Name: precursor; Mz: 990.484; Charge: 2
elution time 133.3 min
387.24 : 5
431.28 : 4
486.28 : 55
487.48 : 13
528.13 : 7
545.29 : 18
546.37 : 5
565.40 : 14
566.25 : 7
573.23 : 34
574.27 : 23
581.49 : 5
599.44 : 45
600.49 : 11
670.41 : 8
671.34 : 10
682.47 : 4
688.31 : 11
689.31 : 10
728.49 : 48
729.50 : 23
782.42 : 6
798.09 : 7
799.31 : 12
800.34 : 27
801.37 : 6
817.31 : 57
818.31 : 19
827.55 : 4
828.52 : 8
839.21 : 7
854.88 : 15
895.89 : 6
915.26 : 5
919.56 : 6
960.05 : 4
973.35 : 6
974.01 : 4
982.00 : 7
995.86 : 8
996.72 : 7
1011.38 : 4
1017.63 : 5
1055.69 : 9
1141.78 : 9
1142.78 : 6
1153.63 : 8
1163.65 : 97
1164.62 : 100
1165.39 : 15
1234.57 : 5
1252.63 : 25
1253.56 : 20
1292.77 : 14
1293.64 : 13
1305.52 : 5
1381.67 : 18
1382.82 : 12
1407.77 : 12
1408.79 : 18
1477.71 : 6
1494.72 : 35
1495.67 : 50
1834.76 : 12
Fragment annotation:
- y4, 486.28
- y5, 599.44
- y6, 728.49
- y7, 827.55
- y11, 1163.65
- y12, 1292.77
- y13, 1407.77
- y15++, 854.88
- b3, 387.24
- b4, 573.23
- b5, 688.31
- b6, 817.31
- b10, 1153.63
- b11, 1252.63
- b12, 1381.67
- b13, 1494.72
- y5-H2O, 581.49
- b5-H2O, 670.41
- b5-NH3, 671.34
- b6-H2O, 799.31
- b6-NH3, 800.34
- b11-H2O, 1234.57
- b13-NH3, 1477.71
- a4, 545.29
- y4 M+1, 487.48
- y5 M+1, 600.49
- y6 M+1, 729.50
- b6-NH3 M+1, 801.37
- b6 M+1, 818.31
- b11 M+1, 1253.56
- y12 M+1, 1293.64
- b12 M+1, 1382.82
Peptide: [Acetyl]-TENWDEPAPAVELPEIK
Match confidence: 0.99
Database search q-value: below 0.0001
Precursor neutral mass: 1978.953 Da
Stretches of unproven order: T1-E2, P7-A10, P14-K17

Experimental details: The analysed material came from Magallana gigas. Sample conditions: material: gill mitochondria; extract: phosphoprotein-enriched mitochondrial proteins. Proteins were cut into peptides with trypsin. The peptide ions were fragmented by CID. Fragment m/z values are accurate only to about 0.5.